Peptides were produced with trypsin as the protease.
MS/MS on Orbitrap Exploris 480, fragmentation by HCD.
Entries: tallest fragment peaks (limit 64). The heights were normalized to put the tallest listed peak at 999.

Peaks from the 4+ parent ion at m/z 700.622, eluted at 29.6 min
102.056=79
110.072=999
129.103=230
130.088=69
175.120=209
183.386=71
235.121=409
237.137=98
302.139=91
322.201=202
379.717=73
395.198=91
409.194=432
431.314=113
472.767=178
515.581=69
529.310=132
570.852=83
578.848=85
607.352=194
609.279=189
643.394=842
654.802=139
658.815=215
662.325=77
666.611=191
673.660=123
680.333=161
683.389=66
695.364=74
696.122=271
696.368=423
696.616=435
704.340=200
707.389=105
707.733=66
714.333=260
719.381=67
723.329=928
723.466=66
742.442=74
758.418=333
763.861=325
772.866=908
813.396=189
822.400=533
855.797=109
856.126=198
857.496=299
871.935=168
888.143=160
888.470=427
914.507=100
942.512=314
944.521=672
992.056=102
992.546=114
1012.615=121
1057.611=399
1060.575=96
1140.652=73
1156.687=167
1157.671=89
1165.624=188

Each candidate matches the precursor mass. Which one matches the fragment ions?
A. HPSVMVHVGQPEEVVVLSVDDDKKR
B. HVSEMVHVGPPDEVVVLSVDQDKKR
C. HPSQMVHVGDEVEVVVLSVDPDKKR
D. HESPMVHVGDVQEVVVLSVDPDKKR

HPSQMVHVGDEVEVVVLSVDPDKKR, labeled C.

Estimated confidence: 99%
Annotation: 102.056: immonium E | 110.072: immonium H | 175.120: y1 | 235.121: b2 | 237.137: internal-VH | 302.139: internal-SVD | 322.201: y5(2+) | 379.717: y6(2+) | 409.194: b7(2+) | 431.314: y3 | 472.767: y8(2+) | 515.581: b14(3+) | 529.310: y9(2+) | 578.848: y10(2+) | 609.279: b11(2+) | 643.394: y5 | 658.815: b12(2+) | 662.325: b6-18 | 680.333: b6 | 696.122: prec-18(4+) | 696.368: prec-17(4+) | 696.616: prec-17(4+) M+1 | 707.389: y19(3+) | 714.333: b13-18(2+) | 723.329: b13(2+) | 742.442: y13(2+) | 758.418: y6 | 763.861: b14-18(2+) | 772.866: b14(2+) | 813.396: b15-18(2+) | 822.400: b15(2+) | 855.797: y23(3+) | 856.126: y23(3+) M+1 | 857.496: y7 | 871.935: b16(2+) | 888.143: y24(3+) | 888.470: y24(3+) M+1 | 942.512: y17(2+) | 944.521: y8 | 992.056: y18(2+) | 1057.611: y9 | 1060.575: y19(2+) | 1156.687: y10